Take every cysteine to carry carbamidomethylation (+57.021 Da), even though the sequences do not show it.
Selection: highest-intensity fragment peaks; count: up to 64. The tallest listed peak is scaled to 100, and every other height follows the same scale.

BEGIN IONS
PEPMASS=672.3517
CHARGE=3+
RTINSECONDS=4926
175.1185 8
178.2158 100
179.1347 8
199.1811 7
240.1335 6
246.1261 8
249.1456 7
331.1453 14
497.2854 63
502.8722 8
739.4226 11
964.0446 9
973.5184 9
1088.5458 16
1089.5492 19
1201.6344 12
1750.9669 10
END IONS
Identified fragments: 175.1185 is y(1), 497.2854 is y(4), 249.1456 is y(4)++, 739.4226 is y(5), 973.5184 is y(7), 1088.5458 is y(8), 1201.6344 is y(9), 331.1453 is b(3), 1089.5492 is y(8) isotope
Hits:
  GLCLLEQIDSFK[GG]PPQR [90%]
PTMs: a diglycine remnant of ubiquitin on K12
Formula: C88H143N25O27S
Theoretical neutral mass: 2014.0306 Da
Mass error: +1.3 ppm
Explained intensity: 50%
Bonds covered: 7 of 15
Observed mass: 2014.033 Da
Stretches of unproven order: G1-C3, L4-Q7, S10-F11, P13-Q15

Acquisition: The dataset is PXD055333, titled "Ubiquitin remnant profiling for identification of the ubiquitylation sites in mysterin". Origin (species): Homo sapiens. Enzyme used for proteolysis: trypsin. Fragmentation was carried out by HCD, with Orbitrap Fusion Lumos as the instrument.